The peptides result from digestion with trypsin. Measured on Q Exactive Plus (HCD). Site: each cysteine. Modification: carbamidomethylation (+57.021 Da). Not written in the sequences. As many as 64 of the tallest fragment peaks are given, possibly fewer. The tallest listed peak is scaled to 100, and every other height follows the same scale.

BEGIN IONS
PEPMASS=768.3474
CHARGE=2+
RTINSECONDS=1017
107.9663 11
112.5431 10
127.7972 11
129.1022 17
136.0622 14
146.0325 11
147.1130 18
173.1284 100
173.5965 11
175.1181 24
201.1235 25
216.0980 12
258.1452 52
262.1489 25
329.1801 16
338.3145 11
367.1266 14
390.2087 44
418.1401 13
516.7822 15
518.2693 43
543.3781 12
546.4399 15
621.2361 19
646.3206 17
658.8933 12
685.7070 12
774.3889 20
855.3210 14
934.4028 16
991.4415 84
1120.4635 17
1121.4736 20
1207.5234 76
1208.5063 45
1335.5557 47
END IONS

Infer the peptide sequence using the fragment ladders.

Precursor: m/z 768.3474; charge: 2+; neutral mass: 1534.680 Da.

From a start of water plus a proton (19.018), the y ions read from the C-terminal end:
y1 175.1181: +156.1003 = R
y2 262.1489: +87.0308 = S
y3 390.2087: +128.0598 = Q
y4 518.2693: +128.0606 = Q
y5 646.3206: +128.0513 = Q
y6 774.3889: +128.0683 = Q
y7 934.4028: +160.0139 = C(+57.02)
y8 991.4415: +57.0387 = G
y10 1207.5234: +216.0819 = maybe D + T, or E + S; order not shown
Mass difference, last y ion to MH+: 328.16 = residues not identified by this step

We read the b series from the N-terminus, starting from a proton (1.007):
b2 201.1235: +200.1162 = maybe L/I + S, or T + V; order not shown
b3 258.1452: +57.0217 = G
b4 329.1801: +71.0349 = A

Together the steps give [gap 200.1162]GA[gap 216.0819]GCQQQQSR, with each open stretch written as its mass.

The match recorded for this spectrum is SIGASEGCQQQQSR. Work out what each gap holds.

The gap of 200.1162 is SI, calculated 200.116.
The gap of 216.0819 is SE, calculated 216.075.
The whole peptide comes to 1534.679 Da, against 1534.680 measured.

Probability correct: 0.99
Annotated peaks:
m/z 175.1181: y1
m/z 262.1489: y2
m/z 390.2087: y3
m/z 518.2693: y4
m/z 646.3206: y5
m/z 774.3889: y6
m/z 934.4028: y7
m/z 991.4415: y8
m/z 1120.4635: y9
m/z 1207.5234: y10
m/z 1335.5557: y12
m/z 201.1235: b2
m/z 258.1452: b3
m/z 329.1801: b4
m/z 173.1284: a2
m/z 216.0980: int QS
m/z 1121.4736: y9 iso1